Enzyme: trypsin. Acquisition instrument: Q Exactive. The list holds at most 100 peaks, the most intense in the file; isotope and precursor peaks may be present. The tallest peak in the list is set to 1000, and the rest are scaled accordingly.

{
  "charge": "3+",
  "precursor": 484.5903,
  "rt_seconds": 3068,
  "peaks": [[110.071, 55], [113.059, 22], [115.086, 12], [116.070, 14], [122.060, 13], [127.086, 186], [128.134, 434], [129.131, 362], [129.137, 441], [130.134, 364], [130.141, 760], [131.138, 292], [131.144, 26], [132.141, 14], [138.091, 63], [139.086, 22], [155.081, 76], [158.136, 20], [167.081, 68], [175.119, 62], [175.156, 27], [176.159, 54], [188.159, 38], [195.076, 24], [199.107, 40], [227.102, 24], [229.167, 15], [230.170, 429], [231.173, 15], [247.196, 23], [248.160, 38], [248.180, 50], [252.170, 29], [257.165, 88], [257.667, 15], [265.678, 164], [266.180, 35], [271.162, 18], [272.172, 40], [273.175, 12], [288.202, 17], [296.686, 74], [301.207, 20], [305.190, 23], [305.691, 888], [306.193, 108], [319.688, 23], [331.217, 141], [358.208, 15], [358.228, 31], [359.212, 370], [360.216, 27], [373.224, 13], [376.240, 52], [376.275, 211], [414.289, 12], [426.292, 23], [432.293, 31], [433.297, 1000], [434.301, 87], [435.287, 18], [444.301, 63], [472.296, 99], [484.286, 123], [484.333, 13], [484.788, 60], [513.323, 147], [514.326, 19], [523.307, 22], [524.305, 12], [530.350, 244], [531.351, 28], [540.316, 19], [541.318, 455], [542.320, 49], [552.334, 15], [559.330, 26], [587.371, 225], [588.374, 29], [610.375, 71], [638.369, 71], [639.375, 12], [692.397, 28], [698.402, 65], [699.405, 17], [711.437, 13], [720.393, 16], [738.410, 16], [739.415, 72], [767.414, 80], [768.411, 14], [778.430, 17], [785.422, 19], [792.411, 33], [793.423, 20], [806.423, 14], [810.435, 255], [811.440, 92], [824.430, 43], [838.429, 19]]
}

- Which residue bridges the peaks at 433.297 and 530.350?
  Subtraction gives 97.053, which matches the residue mass of proline (P) (97.053).

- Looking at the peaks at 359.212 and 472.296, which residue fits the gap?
  Observed 113.084, residue mass 113.084, matched to leucine or isoleucine (L/I).

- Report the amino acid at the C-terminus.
  Lysine, symbol K.

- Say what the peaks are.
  [(127.09, "internal GP-CO"), (128.13, "tag reporter"), (129.13, "tag reporter"), (129.14, "tag reporter"), (130.13, "tag reporter"), (130.14, "tag reporter"), (131.14, "tag reporter"), (131.14, "tag reporter"), (132.14, "tag reporter iso1"), (155.08, "internal GP"), (199.11, "internal PE-CO"), (227.10, "internal PE"), (230.17, "tag ion"), (231.17, "tag ion iso1"), (257.17, "y3-NH3++"), (257.67, "y3-NH3++ iso1"), (265.68, "y3++"), (266.18, "y3++ iso1"), (331.22, "a1"), (359.21, "b1"), (360.22, "b1 iso1"), (376.28, "y1"), (433.30, "y2"), (434.30, "y2 iso1"), (444.30, "a2"), (472.30, "b2"), (513.32, "y3-NH3"), (514.33, "y3-NH3 iso1"), (530.35, "y3"), (531.35, "y3 iso1"), (541.32, "b3-H3PO4"), (542.32, "b3-H3PO4 iso1"), (587.37, "y4"), (588.37, "y4 iso1"), (638.37, "b4-H3PO4"), (639.38, "b4-H3PO4 iso1"), (698.40, "y5-H2O"), (699.41, "y5-H2O iso1"), (767.41, "b5-H3PO4"), (768.41, "b5-H3PO4 iso1"), (824.43, "b6-H3PO4")]

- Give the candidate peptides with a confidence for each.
  (+229.16)-ELS(+79.97)PEGPGK(+229.16)
Reliability: 99%

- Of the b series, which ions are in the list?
  b1 and b2.

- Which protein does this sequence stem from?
  Protein scribble homolog (SCRIB, Q14160), residues 1230 to 1238.

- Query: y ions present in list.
  y1, y2, y3 and y4.